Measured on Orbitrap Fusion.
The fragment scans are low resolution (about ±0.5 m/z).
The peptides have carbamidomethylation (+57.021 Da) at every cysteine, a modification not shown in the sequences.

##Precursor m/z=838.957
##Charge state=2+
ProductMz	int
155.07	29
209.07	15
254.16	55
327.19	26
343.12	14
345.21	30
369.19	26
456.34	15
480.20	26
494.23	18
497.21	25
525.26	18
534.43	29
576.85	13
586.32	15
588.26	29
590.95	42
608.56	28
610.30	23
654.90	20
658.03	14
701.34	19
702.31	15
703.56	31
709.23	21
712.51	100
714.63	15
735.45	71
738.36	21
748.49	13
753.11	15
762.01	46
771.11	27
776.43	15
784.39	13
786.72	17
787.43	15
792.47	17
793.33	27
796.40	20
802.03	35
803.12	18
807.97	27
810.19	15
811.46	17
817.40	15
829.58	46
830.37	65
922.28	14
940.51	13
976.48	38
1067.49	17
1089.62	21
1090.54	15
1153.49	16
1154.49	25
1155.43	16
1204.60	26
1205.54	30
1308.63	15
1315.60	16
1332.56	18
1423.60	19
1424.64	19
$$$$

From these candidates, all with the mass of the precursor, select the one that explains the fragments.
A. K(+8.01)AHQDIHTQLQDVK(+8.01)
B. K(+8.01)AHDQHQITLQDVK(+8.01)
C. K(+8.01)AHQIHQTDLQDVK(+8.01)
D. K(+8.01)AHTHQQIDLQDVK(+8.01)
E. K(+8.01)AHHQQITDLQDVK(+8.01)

Choose A, K(+8.01)AHQDIHTQLQDVK(+8.01).

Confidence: 99%
Fragment matches:
m/z 155.07: y1+
m/z 254.16: y2+
m/z 327.19: b3-H2O+
m/z 345.21: b3+
m/z 369.19: y3+
m/z 456.34: b4-NH3+
m/z 480.20: y4-NH3+
m/z 497.21: y4+
m/z 534.43: b9++
m/z 588.26: b5+
m/z 590.95: b10++
m/z 610.30: y5+
m/z 654.90: b11++
m/z 701.34: b6+
m/z 712.51: b12++
m/z 735.45: y12++
m/z 738.36: y6+
m/z 762.01: b13++ or y13-H2O++
m/z 771.11: y13++
m/z 830.37: precursor-H2O++
m/z 976.48: y8+
m/z 1067.49: b9+
m/z 1089.62: y9+
m/z 1090.54: y9+ isotope
m/z 1204.60: y10+
m/z 1308.63: b11+
m/z 1315.60: y11-NH3+
m/z 1332.56: y11+
m/z 1423.60: b12+
m/z 1424.64: b12+ isotope